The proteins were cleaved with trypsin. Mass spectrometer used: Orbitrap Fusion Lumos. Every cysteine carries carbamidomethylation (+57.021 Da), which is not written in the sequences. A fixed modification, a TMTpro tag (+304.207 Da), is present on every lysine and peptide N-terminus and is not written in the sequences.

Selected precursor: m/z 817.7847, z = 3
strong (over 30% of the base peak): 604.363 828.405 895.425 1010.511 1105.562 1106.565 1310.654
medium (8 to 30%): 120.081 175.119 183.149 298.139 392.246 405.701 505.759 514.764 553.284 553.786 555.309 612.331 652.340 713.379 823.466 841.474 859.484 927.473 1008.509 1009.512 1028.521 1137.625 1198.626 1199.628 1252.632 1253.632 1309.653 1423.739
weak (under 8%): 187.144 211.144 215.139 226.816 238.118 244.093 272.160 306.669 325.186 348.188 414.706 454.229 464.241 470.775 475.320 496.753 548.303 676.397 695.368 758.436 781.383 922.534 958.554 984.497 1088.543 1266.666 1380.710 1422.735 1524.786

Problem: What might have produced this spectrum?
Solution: AVEPGTVLNEGGTVFTVSLTR (0.99)

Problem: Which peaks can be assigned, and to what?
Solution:
- y1+ +R, 175.119
- y6+, 676.397
- y7+ +F, 823.466
- y8+ +V, 922.534
- y11+ +GGT, 1137.625
- y12+ +E, 1266.666
- y13+ +N, 1380.710
- b2+ +AV, 475.320
- b3+ +E, 604.363
- b5+ +PG, 758.436
- b6+ +T, 859.484
- b7+ +V, 958.554
- b6-H2O+, 841.474
- imm. F, 120.081